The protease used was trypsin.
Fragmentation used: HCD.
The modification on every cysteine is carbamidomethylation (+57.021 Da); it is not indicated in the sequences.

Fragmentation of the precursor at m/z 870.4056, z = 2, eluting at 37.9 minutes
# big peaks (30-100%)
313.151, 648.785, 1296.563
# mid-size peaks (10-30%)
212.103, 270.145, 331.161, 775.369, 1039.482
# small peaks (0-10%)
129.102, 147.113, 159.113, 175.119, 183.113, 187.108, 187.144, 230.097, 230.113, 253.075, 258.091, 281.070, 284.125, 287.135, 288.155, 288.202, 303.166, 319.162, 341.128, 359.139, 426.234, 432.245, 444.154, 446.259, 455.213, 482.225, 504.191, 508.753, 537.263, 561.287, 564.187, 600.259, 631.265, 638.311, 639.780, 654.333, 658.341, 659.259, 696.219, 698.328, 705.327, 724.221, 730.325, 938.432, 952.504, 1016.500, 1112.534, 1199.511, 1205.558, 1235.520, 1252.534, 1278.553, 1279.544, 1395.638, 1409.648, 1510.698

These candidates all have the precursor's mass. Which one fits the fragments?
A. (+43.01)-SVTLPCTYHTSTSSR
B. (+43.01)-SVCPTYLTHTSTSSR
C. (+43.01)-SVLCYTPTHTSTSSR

The answer is A.

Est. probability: 0.99
Fragment annotation: y1 at 175.12 | y5 at 537.26 | y6 at 638.31 | y7 at 775.37 | y8 at 938.43 | y9 at 1039.48 | y10 at 1199.51 | y10++ at 600.26 | y11 at 1296.56 | y11++ at 648.79 | y12 at 1409.65 | y12++ at 705.33 | y13 at 1510.70 | b2 at 230.11 | b3 at 331.16 | y11-H2O at 1278.55 | y11-NH3 at 1279.54 | y11-H2O++ at 639.78 | b2-H2O at 212.10 | b3-H2O at 313.15 | b4-H2O at 426.23 | a3 at 303.17 | internal-PC-CO at 230.10 | internal-PC at 258.09 | internal-PCT-H2O at 341.13 | internal-PCT at 359.14 | internal-PCTYH at 659.26